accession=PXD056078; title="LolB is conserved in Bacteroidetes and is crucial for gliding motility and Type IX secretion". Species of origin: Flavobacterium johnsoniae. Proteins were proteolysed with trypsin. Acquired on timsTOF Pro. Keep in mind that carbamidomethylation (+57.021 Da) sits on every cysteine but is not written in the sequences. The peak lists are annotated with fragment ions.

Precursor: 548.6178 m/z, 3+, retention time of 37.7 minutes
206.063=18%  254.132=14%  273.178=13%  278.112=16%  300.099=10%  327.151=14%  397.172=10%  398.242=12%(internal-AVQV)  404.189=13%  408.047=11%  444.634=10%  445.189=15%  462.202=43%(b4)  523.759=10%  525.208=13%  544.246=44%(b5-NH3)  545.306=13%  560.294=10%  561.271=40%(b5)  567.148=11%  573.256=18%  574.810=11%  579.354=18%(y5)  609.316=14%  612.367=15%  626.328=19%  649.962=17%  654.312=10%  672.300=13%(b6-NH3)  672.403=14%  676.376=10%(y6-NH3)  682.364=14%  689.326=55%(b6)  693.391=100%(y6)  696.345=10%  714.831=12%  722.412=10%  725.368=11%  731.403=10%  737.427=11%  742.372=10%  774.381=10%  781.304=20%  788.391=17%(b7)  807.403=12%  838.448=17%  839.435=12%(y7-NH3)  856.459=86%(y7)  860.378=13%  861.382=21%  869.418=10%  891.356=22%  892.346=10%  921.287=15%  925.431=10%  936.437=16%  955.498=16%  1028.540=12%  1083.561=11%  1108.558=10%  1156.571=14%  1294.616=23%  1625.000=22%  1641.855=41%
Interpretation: FNEAVQVYNGYVLK - 90%
PTMs: none | Formula: C77H114N18O22 | Monoisotopic mass: 1642.8355 Da | Precursor error: -2.4 ppm | Matched intensity: 38% | Backbone bonds with an ion: 6 of 13 | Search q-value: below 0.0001 | From protein: LemA protein (SAMN05444388_113102, A0A1M6S338) | Location: 151-164